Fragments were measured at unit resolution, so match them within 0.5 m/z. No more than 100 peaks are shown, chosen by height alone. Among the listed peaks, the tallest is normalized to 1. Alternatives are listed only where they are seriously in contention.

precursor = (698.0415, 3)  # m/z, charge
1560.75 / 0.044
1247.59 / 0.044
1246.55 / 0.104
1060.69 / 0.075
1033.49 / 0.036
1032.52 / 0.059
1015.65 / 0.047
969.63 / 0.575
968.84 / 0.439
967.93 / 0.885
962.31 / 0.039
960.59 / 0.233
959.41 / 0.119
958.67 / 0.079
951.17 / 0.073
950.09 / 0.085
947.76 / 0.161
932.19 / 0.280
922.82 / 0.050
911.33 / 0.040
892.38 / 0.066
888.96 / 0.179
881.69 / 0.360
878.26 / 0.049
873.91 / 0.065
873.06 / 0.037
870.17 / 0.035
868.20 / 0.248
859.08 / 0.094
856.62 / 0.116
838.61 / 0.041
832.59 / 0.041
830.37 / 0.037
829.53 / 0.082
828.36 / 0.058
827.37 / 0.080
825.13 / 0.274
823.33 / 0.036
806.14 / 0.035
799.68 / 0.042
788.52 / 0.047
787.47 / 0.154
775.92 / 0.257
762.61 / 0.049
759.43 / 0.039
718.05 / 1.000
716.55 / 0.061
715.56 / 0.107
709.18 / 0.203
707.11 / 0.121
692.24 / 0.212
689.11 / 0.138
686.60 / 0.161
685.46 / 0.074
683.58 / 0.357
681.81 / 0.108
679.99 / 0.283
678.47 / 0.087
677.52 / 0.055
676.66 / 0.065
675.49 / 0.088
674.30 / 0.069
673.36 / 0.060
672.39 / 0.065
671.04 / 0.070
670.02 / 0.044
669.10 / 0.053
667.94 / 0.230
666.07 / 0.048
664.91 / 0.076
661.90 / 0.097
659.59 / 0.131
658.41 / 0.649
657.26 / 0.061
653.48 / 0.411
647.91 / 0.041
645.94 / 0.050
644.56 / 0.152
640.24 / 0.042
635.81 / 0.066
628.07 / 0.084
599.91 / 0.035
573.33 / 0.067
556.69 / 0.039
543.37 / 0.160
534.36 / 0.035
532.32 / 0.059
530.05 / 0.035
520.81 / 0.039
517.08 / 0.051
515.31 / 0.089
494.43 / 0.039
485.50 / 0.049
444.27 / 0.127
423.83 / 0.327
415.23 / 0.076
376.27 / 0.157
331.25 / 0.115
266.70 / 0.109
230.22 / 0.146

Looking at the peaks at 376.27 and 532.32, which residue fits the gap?
For a gap of 156.05, the match is arginine (R), with residue mass 156.10.

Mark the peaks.
- 376.27: y1
- 532.32: y2
- 266.70: y2^2
- 423.83: y5^2
- 1032.52: y7
- 573.33: y8^2
- 653.48: y9^2
- 718.05: y10^2
- 825.13: y12^2
- 881.69: y13^2
- 331.25: b1
- 444.27: b2
- 543.37: b3
- 658.41: b4
- 787.47: b5
- 1060.69: b7
- 1246.55: b9
- 1560.75: b12
- 859.08: b13^2
- 829.53: y5-NH3
- 759.43: a5
- 515.31: a3 or y2-NH3
- 692.24: p-H2O^3
- 659.59: b4 iso1
- 788.52: b5 iso1
- 830.37: y5-NH3 iso1
- 1033.49: y7 iso1
- 1247.59: b9 iso1

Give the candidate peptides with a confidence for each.
(tmt)-TLVDEC(cam)LGENAERK(tmt)
Match confidence: confident, 99%
Lower-ranked matches: none close

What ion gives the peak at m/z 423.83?
Ion y5^2 is the peak at m/z 423.83: the last 5 residues (NAERK), charge 2+.

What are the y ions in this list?
y1, y2, y5, y7, y8, y9, y10, y12 and y13.

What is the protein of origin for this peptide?
Protein transport protein SEC1 (SEC1, P30619), residues 373 to 386.